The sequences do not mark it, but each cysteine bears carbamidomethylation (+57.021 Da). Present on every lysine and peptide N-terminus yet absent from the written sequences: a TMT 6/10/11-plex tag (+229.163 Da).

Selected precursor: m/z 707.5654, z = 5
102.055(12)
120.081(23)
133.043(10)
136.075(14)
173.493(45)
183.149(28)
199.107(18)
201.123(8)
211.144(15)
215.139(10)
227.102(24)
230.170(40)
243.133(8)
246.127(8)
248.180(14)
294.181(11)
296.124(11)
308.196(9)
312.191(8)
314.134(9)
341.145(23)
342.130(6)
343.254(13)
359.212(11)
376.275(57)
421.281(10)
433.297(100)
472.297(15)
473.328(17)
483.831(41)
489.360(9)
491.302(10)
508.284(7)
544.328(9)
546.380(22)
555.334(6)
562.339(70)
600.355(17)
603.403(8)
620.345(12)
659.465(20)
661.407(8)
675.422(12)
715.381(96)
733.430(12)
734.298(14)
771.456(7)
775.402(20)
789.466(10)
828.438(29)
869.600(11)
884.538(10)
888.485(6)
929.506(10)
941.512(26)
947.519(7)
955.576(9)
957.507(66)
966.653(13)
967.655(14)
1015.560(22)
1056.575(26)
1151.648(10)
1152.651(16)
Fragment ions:
376.275 → y1
433.297 → y2
562.339 → y3
675.422 → y4
789.466 → y5
1015.560 → y7
508.284 → y7²⁺
359.212 → b1
472.297 → b2
600.355 → b3
715.381 → b4
957.507 → b6
1056.575 → b7
544.328 → y3-H2O
771.456 → y5-H2O
199.107 → int(TP)
215.139 → int(IT)
227.102 → int(PE)
243.133 → int(IE)
294.181 → int(ITP-H2O)
296.124 → int(PES-H2O)
312.191 → int(ITP)
314.134 → int(PES)
341.145 → int(PEN)
102.055 → imm. E
120.081 → imm. F
133.043 → imm. C(cam)
230.170 → tag ion
Best candidate: ELQDIEVPESFSGELECIITPENIEGK (0.90)
Chemical formula: C149[13C]8H251N33[15N]2O54S
Calculated monoisotopic mass: 3532.7900 Da
Error: +0.2 ppm
Share of listed intensity explained: 58%
Precursor neutral mass: 3532.791 Da
Residues the ladder does not order: I5-E6, P8-T20, P21-E22

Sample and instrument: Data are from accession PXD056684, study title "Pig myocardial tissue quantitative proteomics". Derived from Sus scrofa domesticus. The sample: strain: Large White; material: myocardial tissue. The enzyme used for digestion was trypsin. Mass spectrometer: Orbitrap Fusion. Fragmentation method: HCD.